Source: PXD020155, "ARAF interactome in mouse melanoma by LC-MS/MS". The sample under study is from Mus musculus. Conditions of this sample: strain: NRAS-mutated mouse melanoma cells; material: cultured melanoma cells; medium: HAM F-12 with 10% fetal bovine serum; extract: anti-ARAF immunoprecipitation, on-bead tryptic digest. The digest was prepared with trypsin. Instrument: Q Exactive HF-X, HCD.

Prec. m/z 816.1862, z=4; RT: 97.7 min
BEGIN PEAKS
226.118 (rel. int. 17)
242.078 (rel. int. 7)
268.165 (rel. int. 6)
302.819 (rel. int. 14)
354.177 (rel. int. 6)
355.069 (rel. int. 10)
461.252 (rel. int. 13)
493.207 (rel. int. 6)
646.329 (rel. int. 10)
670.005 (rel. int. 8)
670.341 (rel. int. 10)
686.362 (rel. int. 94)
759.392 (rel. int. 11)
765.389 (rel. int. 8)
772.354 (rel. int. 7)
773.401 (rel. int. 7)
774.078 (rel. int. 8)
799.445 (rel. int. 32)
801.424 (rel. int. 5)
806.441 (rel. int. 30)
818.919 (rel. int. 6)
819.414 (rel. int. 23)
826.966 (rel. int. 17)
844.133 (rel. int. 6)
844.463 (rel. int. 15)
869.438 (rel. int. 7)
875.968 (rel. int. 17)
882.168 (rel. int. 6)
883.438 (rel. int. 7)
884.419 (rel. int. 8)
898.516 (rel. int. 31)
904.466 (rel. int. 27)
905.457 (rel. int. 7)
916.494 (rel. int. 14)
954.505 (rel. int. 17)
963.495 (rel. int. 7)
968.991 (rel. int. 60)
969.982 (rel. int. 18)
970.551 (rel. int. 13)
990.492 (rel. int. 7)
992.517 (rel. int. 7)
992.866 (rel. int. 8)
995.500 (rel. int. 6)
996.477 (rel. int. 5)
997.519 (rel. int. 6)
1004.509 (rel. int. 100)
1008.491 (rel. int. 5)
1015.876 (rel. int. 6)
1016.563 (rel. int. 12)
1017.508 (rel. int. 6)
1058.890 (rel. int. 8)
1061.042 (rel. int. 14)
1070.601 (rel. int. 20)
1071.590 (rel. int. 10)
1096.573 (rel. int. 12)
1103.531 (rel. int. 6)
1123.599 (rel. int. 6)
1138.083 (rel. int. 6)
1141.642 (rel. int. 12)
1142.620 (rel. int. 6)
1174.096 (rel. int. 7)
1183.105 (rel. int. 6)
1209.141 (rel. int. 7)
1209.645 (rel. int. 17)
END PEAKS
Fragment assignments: {"int PQ": 226.118, "b4-H2O": 354.177, "y3": 461.252, "b18 3+": 646.329, "b19 3+": 670.005, "b19 3+ isotope": 670.341, "y5": 686.362, "y6": 799.445, "b15 2+": 819.414, "b16 2+": 875.968, "y7": 898.516, "b17 2+": 904.466, "b18 2+": 968.991, "b19-H2O 2+": 995.500, "b19 2+": 1004.509, "b20 2+": 1061.042, "y9": 1070.601, "b21 2+": 1096.573, "b22-H2O 2+": 1138.083, "y10": 1141.642, "b23-NH3 2+": 1174.096, "b11": 1209.645}
Proposed peptides:
#1 AQTAPNKDVQREIADLGEALATAVIPQWQK: 0.90
Modifications: none
Error: +0.1 ppm
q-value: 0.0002
Protein: Alanine--tRNA ligase, cytoplasmic (Aars1, Q8BGQ7)
Protein positions: 783-812
Protein's organism: Mus musculus
Precursor neutral mass: 3260.716 Da
Residues the ladder does not order: A1-R11, E12-D15, T22-A23, P26-Q27, W28-K30